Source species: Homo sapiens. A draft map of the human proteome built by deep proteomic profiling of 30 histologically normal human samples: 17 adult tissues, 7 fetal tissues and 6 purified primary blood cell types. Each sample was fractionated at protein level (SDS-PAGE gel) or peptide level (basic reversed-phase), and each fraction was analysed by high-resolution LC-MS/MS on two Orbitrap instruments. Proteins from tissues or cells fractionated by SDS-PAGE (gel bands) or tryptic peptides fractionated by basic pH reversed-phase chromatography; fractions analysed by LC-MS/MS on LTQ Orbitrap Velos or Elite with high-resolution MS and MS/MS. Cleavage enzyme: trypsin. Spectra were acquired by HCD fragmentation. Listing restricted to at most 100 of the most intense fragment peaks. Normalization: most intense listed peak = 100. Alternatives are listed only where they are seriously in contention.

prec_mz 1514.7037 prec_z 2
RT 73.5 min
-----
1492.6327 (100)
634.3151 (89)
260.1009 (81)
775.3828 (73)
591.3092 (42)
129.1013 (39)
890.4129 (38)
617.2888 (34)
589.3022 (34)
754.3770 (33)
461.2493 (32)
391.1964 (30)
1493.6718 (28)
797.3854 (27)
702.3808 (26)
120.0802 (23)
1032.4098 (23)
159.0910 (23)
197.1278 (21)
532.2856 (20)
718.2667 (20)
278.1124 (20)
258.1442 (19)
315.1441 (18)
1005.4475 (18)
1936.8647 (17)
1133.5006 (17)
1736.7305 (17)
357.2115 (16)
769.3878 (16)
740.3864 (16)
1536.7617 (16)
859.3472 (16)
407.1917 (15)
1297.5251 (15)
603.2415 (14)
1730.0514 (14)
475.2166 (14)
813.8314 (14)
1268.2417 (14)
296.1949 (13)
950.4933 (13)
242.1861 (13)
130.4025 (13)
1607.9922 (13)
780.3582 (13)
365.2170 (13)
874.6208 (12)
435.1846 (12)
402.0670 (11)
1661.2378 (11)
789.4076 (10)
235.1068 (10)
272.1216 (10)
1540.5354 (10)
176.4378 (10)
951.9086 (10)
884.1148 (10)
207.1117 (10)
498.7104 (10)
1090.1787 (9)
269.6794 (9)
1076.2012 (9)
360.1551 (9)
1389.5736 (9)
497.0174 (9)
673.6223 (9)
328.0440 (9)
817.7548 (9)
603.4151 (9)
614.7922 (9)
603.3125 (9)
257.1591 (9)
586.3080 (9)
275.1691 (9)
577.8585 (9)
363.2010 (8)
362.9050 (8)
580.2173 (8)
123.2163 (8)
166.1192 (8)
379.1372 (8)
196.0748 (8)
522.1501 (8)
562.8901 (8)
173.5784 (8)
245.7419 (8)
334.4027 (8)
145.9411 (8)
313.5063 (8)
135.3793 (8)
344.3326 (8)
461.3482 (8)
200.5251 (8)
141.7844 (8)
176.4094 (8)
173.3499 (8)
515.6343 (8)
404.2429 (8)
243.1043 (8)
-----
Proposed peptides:
- [Carbamyl]-SFIKDYPVVSIEDPFDQDDWGAWQK (confidence 0.99)
Formula: C140H194N32O44; Source protein: Alpha-enolase (ENO1, P06733)
Annotation:
| m/z | ion |
|---|---|
| 275.1691 | y2 |
| 461.2493 | y3 |
| 532.2856 | y4 |
| 589.3022 | y5 |
| 775.3828 | y6 |
| 890.4129 | y7 |
| 1005.4475 | y8 |
| 1133.5006 | y9 |
| 1492.6327 | y12 |
| 1736.7305 | y14 |
| 1936.8647 | y16 |
| 278.1124 | b2 |
| 391.1964 | b3 |
| 634.3151 | b5 |
| 797.3854 | b6 |
| 1536.7617 | b13 |
| 129.1013 | y1-H2O |
| 257.1591 | y2-H2O |
| 258.1442 | y2-NH3 |
| 260.1009 | b2-H2O |
| 617.2888 | b5-NH3 |
| 780.3582 | b6-NH3 |
| 363.2010 | a3 |
| 769.3878 | a6 |
| 197.1278 | internal PV |
| 242.1861 | internal IK |
| 296.1949 | internal PVV |
| 315.1441 | internal WQ |
| 357.2115 | internal IKD |
| 360.1551 | internal DPF |
| 407.1917 | internal KDY |
| 475.2166 | internal DYPV |
| 603.2415 | internal PFDQD |
| 718.2667 | internal PFDQDD |
| 120.0802 | imm F |
| 159.0910 | imm W |